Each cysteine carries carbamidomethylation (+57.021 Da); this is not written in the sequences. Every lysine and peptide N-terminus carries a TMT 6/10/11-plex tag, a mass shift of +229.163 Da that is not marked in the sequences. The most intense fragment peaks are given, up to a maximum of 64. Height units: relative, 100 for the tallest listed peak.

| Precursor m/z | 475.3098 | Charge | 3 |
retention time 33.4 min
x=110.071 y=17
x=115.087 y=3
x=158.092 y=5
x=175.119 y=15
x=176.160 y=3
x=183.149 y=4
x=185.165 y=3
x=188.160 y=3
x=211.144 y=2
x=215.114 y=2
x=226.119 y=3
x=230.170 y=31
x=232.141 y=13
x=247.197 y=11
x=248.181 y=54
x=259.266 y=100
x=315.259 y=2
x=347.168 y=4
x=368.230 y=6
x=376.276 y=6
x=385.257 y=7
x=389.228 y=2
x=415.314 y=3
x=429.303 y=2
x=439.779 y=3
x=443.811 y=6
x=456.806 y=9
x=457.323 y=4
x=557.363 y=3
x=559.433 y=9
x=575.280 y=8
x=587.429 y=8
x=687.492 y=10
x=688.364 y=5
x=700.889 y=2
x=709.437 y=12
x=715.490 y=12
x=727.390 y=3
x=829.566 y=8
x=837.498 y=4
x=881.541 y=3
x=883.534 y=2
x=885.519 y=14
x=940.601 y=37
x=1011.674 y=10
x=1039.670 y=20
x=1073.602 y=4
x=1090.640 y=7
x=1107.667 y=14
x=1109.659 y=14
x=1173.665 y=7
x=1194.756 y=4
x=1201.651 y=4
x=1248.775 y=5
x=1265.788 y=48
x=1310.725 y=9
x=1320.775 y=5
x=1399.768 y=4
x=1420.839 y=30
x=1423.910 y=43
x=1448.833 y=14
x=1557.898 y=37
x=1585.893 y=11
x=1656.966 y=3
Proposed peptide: KQPQVPIR
Confidence: 99%
Precursor error: -0.1 ppm; Species: Bacillus subtilis; Order not shown by the fragments: P3-Q4, P6-I7
Peak assignments: 158.09 [y1-NH3], 175.12 [y1], 230.17 [whole tag], 368.23 [y3-NH3], 385.26 [y3], 559.43 [a1], 587.43 [b1], 687.49 [a2], 709.44 [y6], 715.49 [b2], 837.50 [y7], 940.60 [b4], 1011.67 [a5], 1039.67 [b5], 1423.91 [precursor]

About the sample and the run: The sample under study is from Bacillus subtilis PY79. The sample: strain: PY79; material: mature spores; extract: high pH reversed-phase peptide fraction; fraction: 7. The enzyme used for digestion was trypsin. The spectra were recorded on Orbitrap Fusion.